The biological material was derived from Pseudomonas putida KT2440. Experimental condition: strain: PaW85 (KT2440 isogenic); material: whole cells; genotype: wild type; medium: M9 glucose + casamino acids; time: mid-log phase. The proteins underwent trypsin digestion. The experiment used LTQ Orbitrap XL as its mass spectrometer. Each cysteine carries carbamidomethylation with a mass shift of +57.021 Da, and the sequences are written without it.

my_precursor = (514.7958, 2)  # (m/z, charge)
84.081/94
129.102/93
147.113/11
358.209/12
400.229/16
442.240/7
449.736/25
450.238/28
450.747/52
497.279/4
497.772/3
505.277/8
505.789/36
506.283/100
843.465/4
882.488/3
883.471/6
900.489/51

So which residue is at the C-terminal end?
It is lysine (K).

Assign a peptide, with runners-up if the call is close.
- KGSERIPNK | 99%

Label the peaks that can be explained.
{"prec-NH3 2+": 506.283, "imm(K-NH3)": 84.081, "y1-H2O": 129.102, "y8 2+": 450.747, "y8": 900.489, "prec-H2O 2+": 505.789, "y3": 358.209, "y1": 147.113, "y8-NH3 2+": 442.240, "y8-NH3": 883.471, "y7": 843.465}